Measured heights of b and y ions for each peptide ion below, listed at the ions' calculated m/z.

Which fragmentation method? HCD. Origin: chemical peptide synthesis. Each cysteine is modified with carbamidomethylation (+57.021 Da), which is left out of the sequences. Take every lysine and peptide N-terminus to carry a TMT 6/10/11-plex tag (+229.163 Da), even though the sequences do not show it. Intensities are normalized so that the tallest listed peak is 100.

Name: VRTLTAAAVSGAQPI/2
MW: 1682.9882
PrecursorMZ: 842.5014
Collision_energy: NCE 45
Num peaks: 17
132.102 12 y1
229.155 100 y2
329.239 11 b1
471.800 63 b7^2
485.340 5 b2
507.319 70 b8^2
556.853 14 b9^2
586.387 5 b3
600.369 12 b10^2
628.880 5 b11^2
664.398 2 b12^2
800.519 3 b5
871.556 8 b6
942.593 20 b7
1013.630 27 b8
1112.699 2 b9
1256.752 4 b11

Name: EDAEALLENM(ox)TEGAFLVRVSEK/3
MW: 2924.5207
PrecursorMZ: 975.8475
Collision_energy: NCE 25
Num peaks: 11
359.213 25 b1
376.276 50 y1
474.240 100 b2
592.350 25 y3
667.903 75 y10^2
674.319 50 b4
732.425 25 y11^2
745.357 50 b5
858.441 75 b6
913.488 25 y14^2
971.525 75 b7

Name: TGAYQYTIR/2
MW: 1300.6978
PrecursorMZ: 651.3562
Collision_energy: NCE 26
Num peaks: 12
175.119 100 y1
288.203 14 y2
331.218 33 b1
459.276 16 b3
622.340 23 b4
750.398 47 b5
843.436 13 y6
913.462 29 b6
914.473 25 y7
971.495 68 y8
1014.509 57 b7
1127.593 56 b8

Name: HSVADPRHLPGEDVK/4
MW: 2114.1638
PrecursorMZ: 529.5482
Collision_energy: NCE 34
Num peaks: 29
227.634 1 b2^2
238.176 3 y2^2
277.168 1 b3^2
367.229 6 b1
370.200 5 b5^2
376.276 74 y1
437.248 38 y6^2
454.261 9 b2
459.600 31 y10^3
466.260 4 b11^3
475.344 30 y2
493.790 3 y7^2
496.777 5 b7^2
547.616 14 b13^3
553.330 3 b3
565.307 16 b8^2
590.371 27 y3
621.849 18 b9^2
624.367 3 b4
640.370 1 y9^2
688.896 14 y10^2
698.886 3 b11^2
719.414 5 y4
739.394 100 b5
763.407 4 b12^2
776.435 12 y5
781.928 1 y12^2
820.921 9 b13^2
873.488 3 y6

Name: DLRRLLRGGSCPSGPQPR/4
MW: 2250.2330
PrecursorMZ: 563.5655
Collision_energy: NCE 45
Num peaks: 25
175.119 79 y1
249.145 4 y4^2
272.172 100 y2
307.695 3 b3^2
345.197 59 b1
369.698 3 y7^2
400.230 6 y3
422.937 2 b9^3
442.287 2 b5^2
451.947 3 b10^3
458.281 6 b2
497.283 25 y4
537.642 2 b12^3
546.627 2 y15^3
554.305 34 y5
566.653 2 b13^3
585.660 4 b14^3
614.382 2 b3
618.011 3 b15^3
633.901 3 b9^2
636.355 5 y17^3
641.337 31 y6
738.389 30 y7
741.386 8 y14^2
1099.495 3 y11

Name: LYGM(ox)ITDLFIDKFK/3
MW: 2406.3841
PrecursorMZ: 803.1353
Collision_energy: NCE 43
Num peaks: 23
343.254 100 b1
376.276 52 y1
440.805 98 y3^2
498.318 11 y4^2
506.318 38 b2
523.344 41 y2
554.860 13 y5^2
563.339 41 b3
628.394 17 y6^2
684.936 35 y7^2
710.374 17 b4
742.450 24 y8^2
792.974 7 y9^2
823.459 3 b5
849.516 5 y10^2
880.602 25 y3
995.629 19 y4
1039.533 6 b7
1108.713 13 y5
1255.781 9 y6
1368.865 3 y7
1483.892 3 y8
1584.940 3 y9

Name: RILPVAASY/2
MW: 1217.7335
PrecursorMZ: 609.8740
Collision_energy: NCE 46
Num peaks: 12
182.081 80 y1
269.113 34 y2
355.250 100 b4^2
386.271 45 b1
404.784 56 b5^2
440.303 31 b6^2
475.821 5 b7^2
499.355 13 b2
612.439 27 b3
709.492 13 b4
808.561 38 b5
879.598 24 b6